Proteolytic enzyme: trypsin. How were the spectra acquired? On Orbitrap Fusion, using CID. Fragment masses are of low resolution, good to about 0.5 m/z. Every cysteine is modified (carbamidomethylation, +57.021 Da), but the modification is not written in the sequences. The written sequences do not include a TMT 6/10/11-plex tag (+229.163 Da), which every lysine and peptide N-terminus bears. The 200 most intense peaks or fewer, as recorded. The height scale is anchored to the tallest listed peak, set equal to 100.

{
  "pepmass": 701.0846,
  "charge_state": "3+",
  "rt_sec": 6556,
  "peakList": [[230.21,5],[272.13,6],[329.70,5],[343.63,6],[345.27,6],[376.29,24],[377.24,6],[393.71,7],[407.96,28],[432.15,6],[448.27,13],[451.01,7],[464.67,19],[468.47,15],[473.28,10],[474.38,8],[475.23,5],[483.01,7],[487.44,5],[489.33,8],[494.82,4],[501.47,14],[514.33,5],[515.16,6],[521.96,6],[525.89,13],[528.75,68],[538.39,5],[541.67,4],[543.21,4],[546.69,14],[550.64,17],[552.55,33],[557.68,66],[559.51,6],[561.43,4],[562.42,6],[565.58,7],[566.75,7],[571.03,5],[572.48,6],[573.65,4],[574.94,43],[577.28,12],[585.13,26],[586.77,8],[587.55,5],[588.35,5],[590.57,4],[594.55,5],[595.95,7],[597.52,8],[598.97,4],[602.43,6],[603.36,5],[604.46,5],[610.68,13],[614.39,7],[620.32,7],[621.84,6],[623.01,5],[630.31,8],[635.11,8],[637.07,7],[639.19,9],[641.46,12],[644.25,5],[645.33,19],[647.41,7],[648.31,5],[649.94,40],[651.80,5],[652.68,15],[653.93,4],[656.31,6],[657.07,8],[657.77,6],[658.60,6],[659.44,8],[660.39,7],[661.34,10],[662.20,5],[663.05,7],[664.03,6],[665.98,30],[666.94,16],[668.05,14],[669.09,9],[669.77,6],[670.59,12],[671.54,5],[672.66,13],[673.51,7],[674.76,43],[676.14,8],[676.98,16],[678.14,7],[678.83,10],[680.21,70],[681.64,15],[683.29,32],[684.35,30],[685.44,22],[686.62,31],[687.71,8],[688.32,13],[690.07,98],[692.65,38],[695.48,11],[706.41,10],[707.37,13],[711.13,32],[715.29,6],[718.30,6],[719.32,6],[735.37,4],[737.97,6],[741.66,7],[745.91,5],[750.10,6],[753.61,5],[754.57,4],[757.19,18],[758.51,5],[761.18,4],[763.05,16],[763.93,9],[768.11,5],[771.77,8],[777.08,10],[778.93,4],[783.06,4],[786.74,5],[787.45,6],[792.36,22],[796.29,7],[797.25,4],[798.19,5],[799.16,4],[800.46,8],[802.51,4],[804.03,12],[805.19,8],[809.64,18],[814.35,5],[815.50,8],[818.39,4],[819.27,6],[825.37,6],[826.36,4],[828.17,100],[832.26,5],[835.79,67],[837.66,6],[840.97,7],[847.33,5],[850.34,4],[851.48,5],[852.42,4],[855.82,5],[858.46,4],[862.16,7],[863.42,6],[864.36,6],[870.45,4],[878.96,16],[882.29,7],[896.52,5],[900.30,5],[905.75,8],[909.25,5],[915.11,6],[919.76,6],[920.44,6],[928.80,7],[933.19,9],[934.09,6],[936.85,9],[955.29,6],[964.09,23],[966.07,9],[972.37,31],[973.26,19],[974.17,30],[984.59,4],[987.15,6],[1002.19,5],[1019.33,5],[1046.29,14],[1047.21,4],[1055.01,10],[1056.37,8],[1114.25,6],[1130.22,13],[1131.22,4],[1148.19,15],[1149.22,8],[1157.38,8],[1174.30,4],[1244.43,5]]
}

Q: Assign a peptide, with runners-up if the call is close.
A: KVQIQLENLESSVR
Est. probability: 0.99

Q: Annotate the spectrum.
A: b5++ (528.75), b2 (686.62), b3++ (407.96), b6++ (585.13), b13++ (964.09), b9++ (763.05), y4 (448.27), y5 (577.28), b8++ (706.41), b2 13C (687.71)

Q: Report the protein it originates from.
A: Plexin-B1 (PLXNB1, O43157), residues 1524 to 1537.

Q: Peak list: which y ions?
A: y4 and y5.

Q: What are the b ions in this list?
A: b2, b3, b5, b6, b8, b9 and b13.